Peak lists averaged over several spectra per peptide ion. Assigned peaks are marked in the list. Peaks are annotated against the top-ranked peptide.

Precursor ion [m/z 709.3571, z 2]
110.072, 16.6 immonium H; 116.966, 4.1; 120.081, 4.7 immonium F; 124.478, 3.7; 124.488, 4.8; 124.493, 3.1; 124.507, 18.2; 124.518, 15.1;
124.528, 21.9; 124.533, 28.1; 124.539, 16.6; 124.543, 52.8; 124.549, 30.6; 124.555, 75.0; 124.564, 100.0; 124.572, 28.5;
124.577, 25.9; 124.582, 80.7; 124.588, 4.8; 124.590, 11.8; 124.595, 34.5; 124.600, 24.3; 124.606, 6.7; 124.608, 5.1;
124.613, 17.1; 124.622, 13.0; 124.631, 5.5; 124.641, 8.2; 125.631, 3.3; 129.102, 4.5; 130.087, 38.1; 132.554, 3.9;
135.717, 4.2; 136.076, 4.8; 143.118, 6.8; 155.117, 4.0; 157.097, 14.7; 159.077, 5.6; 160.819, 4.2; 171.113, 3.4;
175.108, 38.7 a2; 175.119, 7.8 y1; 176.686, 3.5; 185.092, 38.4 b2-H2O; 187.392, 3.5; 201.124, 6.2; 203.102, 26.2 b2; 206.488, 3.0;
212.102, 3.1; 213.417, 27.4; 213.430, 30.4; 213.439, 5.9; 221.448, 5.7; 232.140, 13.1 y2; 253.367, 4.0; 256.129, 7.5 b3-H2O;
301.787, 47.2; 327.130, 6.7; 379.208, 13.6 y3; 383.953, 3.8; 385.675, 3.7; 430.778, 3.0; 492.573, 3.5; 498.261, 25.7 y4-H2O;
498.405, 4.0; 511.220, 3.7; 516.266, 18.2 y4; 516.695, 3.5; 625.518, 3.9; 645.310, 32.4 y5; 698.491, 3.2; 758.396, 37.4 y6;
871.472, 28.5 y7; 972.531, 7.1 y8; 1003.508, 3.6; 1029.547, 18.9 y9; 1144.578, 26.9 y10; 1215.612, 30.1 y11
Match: TTADGTLIEHFGR (0.99)
Chemical formula: C61H96N18O21
Intensity explained: 30%
Protein's organism: Escherichia coli
Residues the ladder does not order: none

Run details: The sample is from Escherichia coli. The fragmentation method was HCD.